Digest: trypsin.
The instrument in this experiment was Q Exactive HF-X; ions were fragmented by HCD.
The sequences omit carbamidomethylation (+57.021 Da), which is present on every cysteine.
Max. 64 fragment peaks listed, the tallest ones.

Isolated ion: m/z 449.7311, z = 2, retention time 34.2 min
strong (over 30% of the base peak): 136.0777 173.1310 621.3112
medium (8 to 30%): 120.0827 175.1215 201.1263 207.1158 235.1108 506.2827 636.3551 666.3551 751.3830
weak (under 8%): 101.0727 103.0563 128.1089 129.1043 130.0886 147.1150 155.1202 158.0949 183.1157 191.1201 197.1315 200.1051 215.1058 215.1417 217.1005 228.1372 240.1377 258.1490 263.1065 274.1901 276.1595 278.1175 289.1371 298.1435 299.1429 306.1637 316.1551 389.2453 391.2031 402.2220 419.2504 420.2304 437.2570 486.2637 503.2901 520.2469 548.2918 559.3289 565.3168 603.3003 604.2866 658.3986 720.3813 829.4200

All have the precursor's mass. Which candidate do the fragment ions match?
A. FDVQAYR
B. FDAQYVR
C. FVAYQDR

The answer is B, FDAQYVR. Match counts for b and y ions: 4 for A, 7 for B and 2 for C.

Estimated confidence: firm
Peak identities:
136.08,imm. Y
120.08,imm. F
636.36,y5+
175.12,y1+
751.38,y6+
235.11,a2+
263.11,b2+
101.07,imm. Q
437.26,y3+
565.32,y4+
391.20,int. QYV
158.09,y1-NH3+
274.19,y2+
548.29,y4-NH3+
420.23,y3-NH3+